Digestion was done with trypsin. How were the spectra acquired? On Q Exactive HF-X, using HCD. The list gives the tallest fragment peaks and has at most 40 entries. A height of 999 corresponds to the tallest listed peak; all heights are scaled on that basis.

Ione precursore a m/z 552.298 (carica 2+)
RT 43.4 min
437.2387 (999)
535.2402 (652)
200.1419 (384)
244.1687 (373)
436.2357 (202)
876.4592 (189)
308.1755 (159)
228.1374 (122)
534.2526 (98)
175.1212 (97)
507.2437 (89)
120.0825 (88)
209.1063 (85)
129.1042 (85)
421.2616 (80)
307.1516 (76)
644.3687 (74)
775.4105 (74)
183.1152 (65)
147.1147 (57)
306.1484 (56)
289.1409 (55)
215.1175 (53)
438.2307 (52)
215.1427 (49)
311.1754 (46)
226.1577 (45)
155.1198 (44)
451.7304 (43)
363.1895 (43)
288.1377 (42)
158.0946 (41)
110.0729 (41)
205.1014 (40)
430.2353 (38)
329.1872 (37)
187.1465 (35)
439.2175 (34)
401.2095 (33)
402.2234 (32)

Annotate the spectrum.
147.1147 y1, 244.1687 y2, 430.2353 y4, 644.3687 y6, 775.4105 y7, 876.4592 y8, 228.1374 b2, 329.1872 b3, 129.1042 y1-H2O, 226.1577 y2-H2O, 311.1754 b3-H2O, 200.1419 a2, 401.2095 int(TIAD)

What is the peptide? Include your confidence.
NLTMTIADPK
Confidence: very high, 99%

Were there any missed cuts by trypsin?
No, none.

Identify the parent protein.
ATP-dependent Clp protease ATP-binding subunit (KII88_03160, A0AB35FY37, Leuconostoc gelidum), residues 292 to 301 (shared; other genes: 2).

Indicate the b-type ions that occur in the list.
b2 and b3.